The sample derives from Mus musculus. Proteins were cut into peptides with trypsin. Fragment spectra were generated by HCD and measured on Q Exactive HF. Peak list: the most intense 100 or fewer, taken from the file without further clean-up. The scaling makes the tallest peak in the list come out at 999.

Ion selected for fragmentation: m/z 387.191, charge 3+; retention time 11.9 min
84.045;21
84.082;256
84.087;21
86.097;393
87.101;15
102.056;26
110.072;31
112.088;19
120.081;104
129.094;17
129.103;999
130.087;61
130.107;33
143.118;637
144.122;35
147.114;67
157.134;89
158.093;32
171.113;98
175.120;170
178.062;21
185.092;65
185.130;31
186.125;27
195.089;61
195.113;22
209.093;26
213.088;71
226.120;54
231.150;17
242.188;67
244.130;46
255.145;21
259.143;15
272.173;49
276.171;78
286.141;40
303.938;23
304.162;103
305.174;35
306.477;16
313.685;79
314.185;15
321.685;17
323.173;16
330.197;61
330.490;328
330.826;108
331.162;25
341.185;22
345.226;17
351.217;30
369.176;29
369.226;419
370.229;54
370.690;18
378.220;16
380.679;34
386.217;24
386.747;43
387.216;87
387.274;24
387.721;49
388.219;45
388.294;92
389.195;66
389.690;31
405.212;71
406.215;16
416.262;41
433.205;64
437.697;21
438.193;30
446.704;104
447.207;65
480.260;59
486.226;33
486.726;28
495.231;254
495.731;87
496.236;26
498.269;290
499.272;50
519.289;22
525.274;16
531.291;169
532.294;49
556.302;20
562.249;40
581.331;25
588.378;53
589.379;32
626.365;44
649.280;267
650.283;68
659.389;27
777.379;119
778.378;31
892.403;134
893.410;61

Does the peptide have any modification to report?
None.

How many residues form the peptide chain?
Its length is 10 residues.

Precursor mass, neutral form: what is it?
Using (m/z − 1.00728) × 3, the mass is 1158.551 Da.

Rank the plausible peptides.
GLPDKSEEER 0.99

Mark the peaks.
143.118  a2
86.097  L/I immonium
330.490  y8³⁺
649.280  y5
84.082  K-NH3 immonium
495.231  y8²⁺
175.120  y1
892.403  y7
777.379  y6
330.826  y8³⁺ iso1
446.704  y7²⁺
304.162  y2
171.113  b2
495.731  y8²⁺ iso1
650.283  y5 iso1
389.195  y6²⁺
447.207  y7²⁺ iso1
433.205  y3
893.410  y7 iso1
562.249  y4
144.122  a2 iso1
380.679  y6-NH3²⁺
486.226  y8-H2O²⁺
158.093  y1-NH3
778.378  y6 iso1
438.193  y7-NH3²⁺
486.726  y8-H2O²⁺ iso1
496.236  y8²⁺ iso2
102.056  E immonium
331.162  int. DKS
341.185  int. PDK
84.045  E-H2O immonium
437.697  y7-H2O²⁺
112.088  R-NH3 immonium
87.101  L/I immonium iso1